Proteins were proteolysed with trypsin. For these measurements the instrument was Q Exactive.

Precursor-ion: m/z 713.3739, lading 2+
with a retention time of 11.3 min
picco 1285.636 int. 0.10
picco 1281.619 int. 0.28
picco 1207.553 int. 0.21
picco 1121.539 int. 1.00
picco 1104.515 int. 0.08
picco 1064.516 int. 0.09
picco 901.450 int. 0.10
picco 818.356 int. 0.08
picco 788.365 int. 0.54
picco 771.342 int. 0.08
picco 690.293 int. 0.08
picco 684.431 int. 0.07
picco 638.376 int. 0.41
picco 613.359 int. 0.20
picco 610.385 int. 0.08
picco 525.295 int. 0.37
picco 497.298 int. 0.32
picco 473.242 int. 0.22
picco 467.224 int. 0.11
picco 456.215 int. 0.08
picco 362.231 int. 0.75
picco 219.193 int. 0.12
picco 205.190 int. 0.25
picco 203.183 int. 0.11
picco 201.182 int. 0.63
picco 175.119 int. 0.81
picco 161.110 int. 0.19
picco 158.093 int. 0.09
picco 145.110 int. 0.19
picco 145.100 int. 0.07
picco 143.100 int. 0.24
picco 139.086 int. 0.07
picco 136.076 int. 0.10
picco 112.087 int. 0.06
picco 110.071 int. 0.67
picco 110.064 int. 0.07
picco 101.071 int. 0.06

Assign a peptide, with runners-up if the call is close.
(+304.21)-GYLPSHYER
Probability: 98%

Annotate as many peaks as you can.
110.071 imm H, 112.087 imm R-17, 136.076 imm Y, 158.093 y1-17, 175.119 y1, 362.231 b1, 467.224 y3, 497.298 a2, 525.295 b2, 610.385 a3, 638.376 b3, 771.342 y6-17, 788.365 y6, 901.450 y7, 1064.516 y8

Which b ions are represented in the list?
b1, b2 and b3.

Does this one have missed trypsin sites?
No site was missed.

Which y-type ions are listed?
y1, y3, y6, y7 and y8.

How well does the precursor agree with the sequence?
The expected m/z is 713.3750, making the error -1.6 ppm.